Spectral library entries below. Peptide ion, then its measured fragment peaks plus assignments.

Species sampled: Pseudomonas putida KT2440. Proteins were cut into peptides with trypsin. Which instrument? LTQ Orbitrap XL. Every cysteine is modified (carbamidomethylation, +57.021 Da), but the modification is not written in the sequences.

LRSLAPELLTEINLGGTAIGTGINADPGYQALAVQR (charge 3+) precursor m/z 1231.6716
303.176 96 y2
402.243 27 y3
473.283 192 y4
541.340 157 b5
551.802 159 y10(2+)
586.372 56 y5
589.289 66
657.405 24 y6
785.460 102 y7
993.616 59 b9
1102.597 999 y10
1217.622 220 y11
1223.698 67 b11
1288.663 141 y12
1336.764 94 b12
1402.703 361 y13
1450.823 24 b13
1563.908 145 b14
1572.828 112 y15
1573.809 82
1730.860 331 y17
1731.885 164
1843.966 23 y18
1963.117 123 b19
1964.061 90
Assignment confidence: secure